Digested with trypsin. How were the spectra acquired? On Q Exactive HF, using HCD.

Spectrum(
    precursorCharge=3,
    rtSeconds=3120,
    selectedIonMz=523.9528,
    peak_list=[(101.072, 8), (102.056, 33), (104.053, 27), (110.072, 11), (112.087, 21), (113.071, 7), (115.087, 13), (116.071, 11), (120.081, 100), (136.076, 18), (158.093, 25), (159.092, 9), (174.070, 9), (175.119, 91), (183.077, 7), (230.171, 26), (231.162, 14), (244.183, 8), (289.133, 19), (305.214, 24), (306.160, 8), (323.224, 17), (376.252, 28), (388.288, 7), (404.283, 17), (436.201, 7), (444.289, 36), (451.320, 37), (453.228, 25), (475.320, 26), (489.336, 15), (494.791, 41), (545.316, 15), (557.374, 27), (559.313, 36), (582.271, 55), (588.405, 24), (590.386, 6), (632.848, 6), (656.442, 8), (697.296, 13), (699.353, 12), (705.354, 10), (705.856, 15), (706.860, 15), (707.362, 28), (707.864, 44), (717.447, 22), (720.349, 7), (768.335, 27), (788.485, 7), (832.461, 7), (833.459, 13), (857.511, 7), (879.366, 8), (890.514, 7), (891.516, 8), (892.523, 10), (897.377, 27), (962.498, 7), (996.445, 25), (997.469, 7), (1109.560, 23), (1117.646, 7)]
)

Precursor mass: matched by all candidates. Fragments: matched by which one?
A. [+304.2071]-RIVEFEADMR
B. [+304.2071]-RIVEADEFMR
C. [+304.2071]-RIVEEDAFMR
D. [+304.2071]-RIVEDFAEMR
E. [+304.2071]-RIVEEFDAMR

Candidate B, [+304.2071]-RIVEADEFMR. The matched b and y ions number 7 for A, 12 for B, 9 for C, 7 for D and 7 for E.

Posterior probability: 0.99
Fragment ions: 120.081 Imm-F | 175.119 y1 | 582.271 y4 | 494.791 b6(2+) | 559.313 b7(2+) | 102.056 Imm-E | 897.377 y7 | 768.335 y6 | 104.053 Imm-M | 557.374 b2-NH3 | 453.228 y3 | 996.445 y8 | 158.093 y1-NH3 | 305.214 whole tag | 112.087 Imm-R-NH3 | 289.133 y2-NH3 | 231.162 b1(2+) | 697.296 y5 | 879.366 y7-H2O | 656.442 b3-NH3 | 306.160 y2 | 436.201 y3-NH3 | 632.848 b8(2+)